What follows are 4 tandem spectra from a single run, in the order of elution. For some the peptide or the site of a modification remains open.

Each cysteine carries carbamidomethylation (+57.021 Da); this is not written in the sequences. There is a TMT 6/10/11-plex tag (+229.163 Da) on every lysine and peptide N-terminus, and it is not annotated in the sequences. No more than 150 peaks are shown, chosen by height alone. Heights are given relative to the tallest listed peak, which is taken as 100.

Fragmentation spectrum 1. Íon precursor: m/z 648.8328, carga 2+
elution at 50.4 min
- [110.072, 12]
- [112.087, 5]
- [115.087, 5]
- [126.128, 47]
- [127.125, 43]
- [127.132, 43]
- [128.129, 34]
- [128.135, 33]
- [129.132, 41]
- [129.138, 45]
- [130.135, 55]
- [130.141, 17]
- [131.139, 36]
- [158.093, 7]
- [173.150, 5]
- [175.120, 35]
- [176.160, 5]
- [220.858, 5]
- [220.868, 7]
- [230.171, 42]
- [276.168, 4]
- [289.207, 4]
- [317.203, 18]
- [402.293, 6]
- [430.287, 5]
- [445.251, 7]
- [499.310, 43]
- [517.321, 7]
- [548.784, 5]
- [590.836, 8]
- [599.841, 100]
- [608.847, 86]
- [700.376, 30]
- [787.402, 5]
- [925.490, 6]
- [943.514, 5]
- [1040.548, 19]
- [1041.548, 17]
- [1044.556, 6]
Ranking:
1. SLS(+79.97)PGTGGGVR: high
Modified residues: phosphorylation on S3
Taxon: Mus musculus
Explained peaks: 112.087 (imm R-NH3), 126.128 (tag reporter), 127.125 (tag reporter), 127.132 (tag reporter), 128.129 (tag reporter), 128.135 (tag reporter), 129.132 (tag reporter), 129.138 (tag reporter), 130.135 (tag reporter), 130.141 (tag reporter), 131.139 (tag reporter), 158.093 (y1-NH3), 175.120 (y1), 230.171 (intact tag), 289.207 (a1), 317.203 (b1), 402.293 (a2), 430.287 (b2), 445.251 (y5), 499.310 (b3-H3PO4), 599.841 (parent-H3PO4²⁺), 700.376 (y8), 925.490 (b9-H3PO4)

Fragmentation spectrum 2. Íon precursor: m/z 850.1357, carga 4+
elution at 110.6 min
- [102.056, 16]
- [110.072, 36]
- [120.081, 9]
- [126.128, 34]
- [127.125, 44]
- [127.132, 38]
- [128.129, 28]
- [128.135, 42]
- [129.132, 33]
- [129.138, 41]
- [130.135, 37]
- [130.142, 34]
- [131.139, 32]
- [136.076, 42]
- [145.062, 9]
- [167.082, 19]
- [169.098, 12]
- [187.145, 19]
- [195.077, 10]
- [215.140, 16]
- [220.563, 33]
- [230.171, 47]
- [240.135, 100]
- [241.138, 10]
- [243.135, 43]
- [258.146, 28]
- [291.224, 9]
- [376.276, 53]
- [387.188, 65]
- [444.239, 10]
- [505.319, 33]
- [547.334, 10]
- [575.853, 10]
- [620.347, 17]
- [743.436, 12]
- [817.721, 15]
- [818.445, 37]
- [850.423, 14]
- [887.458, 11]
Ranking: unidentified

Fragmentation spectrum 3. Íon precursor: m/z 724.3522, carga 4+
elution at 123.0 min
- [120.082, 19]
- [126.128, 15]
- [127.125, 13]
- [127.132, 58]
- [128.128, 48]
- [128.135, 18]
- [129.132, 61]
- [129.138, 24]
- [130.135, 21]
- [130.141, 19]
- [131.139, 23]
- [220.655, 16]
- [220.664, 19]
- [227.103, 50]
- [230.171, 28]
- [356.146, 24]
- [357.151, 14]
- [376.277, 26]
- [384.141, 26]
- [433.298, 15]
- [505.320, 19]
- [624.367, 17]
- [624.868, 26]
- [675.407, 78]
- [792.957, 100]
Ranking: none found

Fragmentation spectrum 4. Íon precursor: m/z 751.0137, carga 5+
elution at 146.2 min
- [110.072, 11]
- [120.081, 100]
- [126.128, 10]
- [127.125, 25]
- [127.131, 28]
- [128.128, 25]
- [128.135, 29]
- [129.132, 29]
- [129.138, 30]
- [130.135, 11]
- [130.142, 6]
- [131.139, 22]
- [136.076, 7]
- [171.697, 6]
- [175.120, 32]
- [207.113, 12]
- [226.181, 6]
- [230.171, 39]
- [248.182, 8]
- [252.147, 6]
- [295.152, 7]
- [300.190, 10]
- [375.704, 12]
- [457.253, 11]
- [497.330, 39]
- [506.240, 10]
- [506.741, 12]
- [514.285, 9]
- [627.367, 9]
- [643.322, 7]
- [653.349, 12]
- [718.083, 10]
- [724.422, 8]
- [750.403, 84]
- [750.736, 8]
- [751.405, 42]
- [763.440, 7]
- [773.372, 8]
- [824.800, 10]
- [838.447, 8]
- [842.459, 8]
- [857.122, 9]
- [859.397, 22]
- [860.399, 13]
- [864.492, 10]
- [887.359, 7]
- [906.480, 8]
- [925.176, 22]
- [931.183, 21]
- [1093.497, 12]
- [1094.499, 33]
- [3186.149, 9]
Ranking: not identified

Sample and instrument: The sample material stems from Mus musculus. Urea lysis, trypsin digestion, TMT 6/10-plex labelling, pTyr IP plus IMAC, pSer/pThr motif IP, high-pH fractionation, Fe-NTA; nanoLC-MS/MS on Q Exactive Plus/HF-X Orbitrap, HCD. Recorded for this sample: method: TMT labelled, phosphopeptide enrichment, LC-MS/MS. Peptides were generated by digestion with trypsin. Method used for fragmentation: HCD.